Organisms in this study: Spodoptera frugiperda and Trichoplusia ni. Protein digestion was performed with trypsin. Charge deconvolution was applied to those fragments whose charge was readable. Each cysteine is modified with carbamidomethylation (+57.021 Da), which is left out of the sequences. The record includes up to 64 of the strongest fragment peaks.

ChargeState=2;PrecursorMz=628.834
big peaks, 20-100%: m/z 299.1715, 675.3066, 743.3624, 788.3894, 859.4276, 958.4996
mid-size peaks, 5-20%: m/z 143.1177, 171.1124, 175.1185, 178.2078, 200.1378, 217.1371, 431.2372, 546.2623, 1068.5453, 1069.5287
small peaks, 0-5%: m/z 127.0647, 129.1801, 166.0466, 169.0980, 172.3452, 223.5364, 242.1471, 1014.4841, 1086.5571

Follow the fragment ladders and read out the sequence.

Precursor at m/z 628.834 and 2+, hence neutral mass 1255.653 Da.

y ions, from the C-terminus, starting at water plus a proton (19.018):
y1 175.1185: +156.1007 = R
y3 431.2372: +256.1187 = maybe Q + Q
y4 546.2623: +115.0251 = D
y5 675.3066: +129.0443 = E
y6 788.3894: +113.0828 = L/I
y7 859.4276: +71.0382 = A
y8 958.4996: +99.0720 = V
y9 1086.5571: +128.0575 = Q
From the last y ion up to MH+: 170.10 = a mass that would fit A + V, or G + L/I

b series (read from the N-terminus; start 1.007, a proton):
b2 171.1124: +170.1051 = a mass that would fit A + V, or G + L/I
b3 299.1715: +128.0591 = Q

Reading, N- to C-terminus: <170.1051>QVALED<256.1187>R (unresolved stretches are given as masses). L is written for L/I.

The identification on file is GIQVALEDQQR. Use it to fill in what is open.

GI weighs 170.106, for the gap of 170.1051.
QQ weighs 256.117, for the gap of 256.1187.
The whole peptide comes to 1255.652 Da, against 1255.653 measured.

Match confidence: 0.99
Explained peaks: {"a2": 143.1177, "b2": 171.1124, "y1": 175.1185, "b3": 299.1715, "y3": 431.2372, "y4": 546.2623, "y5": 675.3066, "y6": 788.3894, "y7": 859.4276, "y8": 958.4996, "y9-H2O": 1068.5453, "y9-NH3": 1069.5287, "y9": 1086.5571}